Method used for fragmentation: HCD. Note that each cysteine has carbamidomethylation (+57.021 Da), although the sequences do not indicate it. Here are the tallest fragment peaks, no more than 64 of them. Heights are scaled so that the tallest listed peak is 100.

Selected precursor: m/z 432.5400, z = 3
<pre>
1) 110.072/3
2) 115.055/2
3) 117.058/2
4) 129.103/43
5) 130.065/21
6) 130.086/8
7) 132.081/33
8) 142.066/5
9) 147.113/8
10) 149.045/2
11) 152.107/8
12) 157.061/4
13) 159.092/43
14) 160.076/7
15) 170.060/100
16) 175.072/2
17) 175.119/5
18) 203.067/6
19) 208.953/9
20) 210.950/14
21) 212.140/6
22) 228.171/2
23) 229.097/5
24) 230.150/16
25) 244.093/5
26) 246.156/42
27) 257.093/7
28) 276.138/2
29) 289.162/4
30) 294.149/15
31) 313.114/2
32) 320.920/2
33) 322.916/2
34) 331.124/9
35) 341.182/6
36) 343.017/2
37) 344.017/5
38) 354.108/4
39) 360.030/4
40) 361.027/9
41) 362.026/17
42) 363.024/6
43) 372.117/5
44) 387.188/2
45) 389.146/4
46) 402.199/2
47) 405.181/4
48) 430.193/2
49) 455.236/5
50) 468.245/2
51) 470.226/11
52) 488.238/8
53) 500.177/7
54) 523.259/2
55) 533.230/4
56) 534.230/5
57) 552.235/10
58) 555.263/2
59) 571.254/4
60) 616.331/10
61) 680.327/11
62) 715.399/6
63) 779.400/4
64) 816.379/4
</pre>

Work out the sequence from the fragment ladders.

From precursor m/z 432.5400 and charge 3+, the neutral mass comes to 1294.598 Da.

y series, read from the C-terminus, starting from water plus a proton (19.018):
y1 147.113: +128.095 = K
y2 294.149: +147.036 = M(+15.99)
y4 552.235: +258.086 = a gap consistent with E + E
y5 680.327: +128.092 = K
y6 779.400: +99.073 = V
How far from the last y ion to MH+? 516.21 = a gap of unknown composition

These singly charged ions give only part of the sequence: {516.21}VK{258.086}M[Oxidation]K.

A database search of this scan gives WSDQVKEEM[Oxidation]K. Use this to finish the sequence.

Gap 516.21 -> WSDQ (516.197)
Gap 258.086 -> EE (258.085)
The whole peptide comes to 1294.586 Da, against 1294.598 measured.

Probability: 90%
Annotated peaks: {"y1-H2O": 129.103, "y1-NH3": 130.086, "y1": 147.113, "Imm-W": 159.092, "y2-CH4SO": 230.150, "y2-H2O": 276.138, "y2": 294.149, "b3": 389.146, "y3-H2O": 405.181, "y4-CH4SO": 488.238, "b4-NH3": 500.177, "y9-CH4SO++": 523.259, "y4": 552.235, "y9++": 555.263, "y5-CH4SO": 616.331, "y5": 680.327, "y6-CH4SO": 715.399, "y6": 779.400}